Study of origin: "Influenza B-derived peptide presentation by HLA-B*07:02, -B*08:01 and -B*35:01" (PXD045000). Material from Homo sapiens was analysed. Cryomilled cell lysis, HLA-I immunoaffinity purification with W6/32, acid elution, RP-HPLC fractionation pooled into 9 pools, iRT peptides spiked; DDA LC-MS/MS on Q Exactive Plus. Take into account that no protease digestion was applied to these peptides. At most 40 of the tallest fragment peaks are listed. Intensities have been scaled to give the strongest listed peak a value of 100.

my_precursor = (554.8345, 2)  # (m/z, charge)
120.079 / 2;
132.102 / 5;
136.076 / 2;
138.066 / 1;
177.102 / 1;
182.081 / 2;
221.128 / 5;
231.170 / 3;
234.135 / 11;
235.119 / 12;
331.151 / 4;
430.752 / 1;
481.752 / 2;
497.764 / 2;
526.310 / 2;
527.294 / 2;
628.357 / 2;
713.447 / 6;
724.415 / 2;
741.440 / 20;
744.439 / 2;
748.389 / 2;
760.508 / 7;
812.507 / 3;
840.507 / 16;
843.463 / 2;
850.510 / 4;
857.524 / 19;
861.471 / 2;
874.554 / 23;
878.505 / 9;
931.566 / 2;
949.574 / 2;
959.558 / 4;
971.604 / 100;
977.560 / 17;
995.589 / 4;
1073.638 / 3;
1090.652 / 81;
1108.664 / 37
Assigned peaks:
immonium F 120.079
y1 132.102
y2 231.170
b2 235.119
b3-18 331.151
b7-18^2+ 430.752
PNFRL internal 628.357
PNFRLI internal 741.440
b6-17 748.389
y6 760.508
a7 850.510
y7-17 857.524
b7-17 861.471
y7 874.554
b7 878.505
a8 949.574
b8-18 959.558
y8 971.604
b8 977.560
p 1108.664
Interpretation: HPNFRLIVI [firm]
Molecular formula: C53H85N15O11
Theoretical neutral mass: 1107.6553 Da
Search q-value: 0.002
Protein: E3 ubiquitin-protein ligase RNF213 (RNF213, Q63HN8)
Species: Homo sapiens